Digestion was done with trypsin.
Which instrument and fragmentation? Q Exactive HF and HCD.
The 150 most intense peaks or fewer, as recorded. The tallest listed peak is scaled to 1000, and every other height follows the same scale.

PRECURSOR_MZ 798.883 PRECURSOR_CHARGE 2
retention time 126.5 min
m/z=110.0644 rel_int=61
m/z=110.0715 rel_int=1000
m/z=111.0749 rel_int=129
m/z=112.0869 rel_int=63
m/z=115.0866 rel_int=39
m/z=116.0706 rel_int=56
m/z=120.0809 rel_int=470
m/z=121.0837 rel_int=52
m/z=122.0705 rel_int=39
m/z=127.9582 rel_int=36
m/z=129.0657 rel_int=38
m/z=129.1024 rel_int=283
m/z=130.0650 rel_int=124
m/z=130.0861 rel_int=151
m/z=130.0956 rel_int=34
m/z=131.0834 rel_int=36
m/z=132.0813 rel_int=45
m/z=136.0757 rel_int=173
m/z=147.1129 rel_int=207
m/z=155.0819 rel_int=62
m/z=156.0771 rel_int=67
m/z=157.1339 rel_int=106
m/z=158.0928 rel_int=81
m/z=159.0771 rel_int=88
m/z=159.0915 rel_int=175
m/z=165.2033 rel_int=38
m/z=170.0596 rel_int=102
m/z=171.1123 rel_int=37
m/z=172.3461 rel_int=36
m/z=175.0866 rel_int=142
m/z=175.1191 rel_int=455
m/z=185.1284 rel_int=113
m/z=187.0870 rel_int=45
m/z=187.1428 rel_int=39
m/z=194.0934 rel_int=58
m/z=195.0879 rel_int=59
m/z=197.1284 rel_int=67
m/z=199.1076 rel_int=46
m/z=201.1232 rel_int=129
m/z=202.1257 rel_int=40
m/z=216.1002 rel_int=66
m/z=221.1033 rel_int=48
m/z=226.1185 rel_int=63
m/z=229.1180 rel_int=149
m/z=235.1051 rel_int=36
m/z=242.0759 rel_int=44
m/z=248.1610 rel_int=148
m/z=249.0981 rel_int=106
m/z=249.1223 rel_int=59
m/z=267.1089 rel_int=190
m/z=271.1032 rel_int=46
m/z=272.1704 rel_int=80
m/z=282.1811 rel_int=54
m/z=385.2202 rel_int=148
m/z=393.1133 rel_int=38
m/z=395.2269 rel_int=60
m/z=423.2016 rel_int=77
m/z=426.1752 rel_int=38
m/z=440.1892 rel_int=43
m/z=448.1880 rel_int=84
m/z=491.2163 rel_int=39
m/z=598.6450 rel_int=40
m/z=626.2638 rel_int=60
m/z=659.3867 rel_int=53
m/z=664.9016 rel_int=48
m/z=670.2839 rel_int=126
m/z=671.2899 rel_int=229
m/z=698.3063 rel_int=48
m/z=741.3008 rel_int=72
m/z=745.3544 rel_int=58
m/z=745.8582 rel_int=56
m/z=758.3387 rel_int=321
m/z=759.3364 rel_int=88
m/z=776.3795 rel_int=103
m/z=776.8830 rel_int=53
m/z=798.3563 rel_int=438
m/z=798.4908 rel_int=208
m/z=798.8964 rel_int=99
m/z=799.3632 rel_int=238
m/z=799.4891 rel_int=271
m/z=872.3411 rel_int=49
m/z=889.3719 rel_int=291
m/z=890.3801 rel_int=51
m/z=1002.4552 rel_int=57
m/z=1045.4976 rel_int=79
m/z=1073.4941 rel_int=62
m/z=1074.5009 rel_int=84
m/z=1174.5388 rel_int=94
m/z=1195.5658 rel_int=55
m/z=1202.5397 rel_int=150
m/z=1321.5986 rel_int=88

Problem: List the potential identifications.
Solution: RLDEEDMIAEFTK
Confidence in the match: almost certain, 99%

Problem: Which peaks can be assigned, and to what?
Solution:
Imm-R-NH3 112.0869
Imm-F 120.0809
Imm-F isotope 121.0837
y1-H2O+ 129.1024
y1-NH3+ 130.0861
y1+ 147.1129
y2+ 248.1610
b3+ 385.2202
y3+ 395.2269
b6-NH3+ 741.3008
b6+ 758.3387
b6+ isotope 759.3364
b7-NH3+ 872.3411
b7+ 889.3719
b7+ isotope 890.3801
b8+ 1002.4552
a9+ 1045.4976
b9+ 1073.4941
a10+ 1174.5388
b10+ 1202.5397

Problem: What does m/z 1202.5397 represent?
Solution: The peak at m/z 1202.5397 is assigned to b10+, which represents the first 10 residues (RLDEEDMIAE), charge 1+.

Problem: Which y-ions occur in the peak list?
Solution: y1, y2 and y3.